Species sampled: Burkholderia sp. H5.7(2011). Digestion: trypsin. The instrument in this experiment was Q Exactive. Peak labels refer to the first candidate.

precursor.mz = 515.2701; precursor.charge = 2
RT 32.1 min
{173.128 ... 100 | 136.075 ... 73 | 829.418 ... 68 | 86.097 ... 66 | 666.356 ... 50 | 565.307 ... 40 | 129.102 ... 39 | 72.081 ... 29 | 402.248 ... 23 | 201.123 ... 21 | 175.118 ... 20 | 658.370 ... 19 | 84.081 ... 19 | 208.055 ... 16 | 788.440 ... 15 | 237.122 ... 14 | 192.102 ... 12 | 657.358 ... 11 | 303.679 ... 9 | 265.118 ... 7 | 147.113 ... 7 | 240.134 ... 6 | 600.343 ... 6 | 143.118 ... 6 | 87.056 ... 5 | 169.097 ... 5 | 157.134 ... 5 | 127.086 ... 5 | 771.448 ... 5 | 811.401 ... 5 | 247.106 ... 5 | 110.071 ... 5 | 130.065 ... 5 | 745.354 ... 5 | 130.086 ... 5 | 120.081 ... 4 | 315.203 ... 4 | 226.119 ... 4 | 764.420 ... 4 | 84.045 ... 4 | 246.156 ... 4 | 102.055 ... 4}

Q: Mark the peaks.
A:
- 175.118: y1
- 246.156: y2
- 402.248: y4
- 565.307: y5
- 666.356: y6
- 829.418: y7
- 201.123: b2
- 811.401: y7-H2O
- 173.128: a2
- 237.122: internal YT-CO
- 247.106: internal YT-H2O
- 265.118: internal YT
- 72.081: imm(V)
- 86.097: imm(L/I)
- 136.075: imm(Y)

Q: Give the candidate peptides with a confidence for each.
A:
* SLYTYGVAR (confidence 99%)

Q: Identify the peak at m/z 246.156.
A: The peak at m/z 246.156 is y2: the last 2 residues (AR), charge 1+.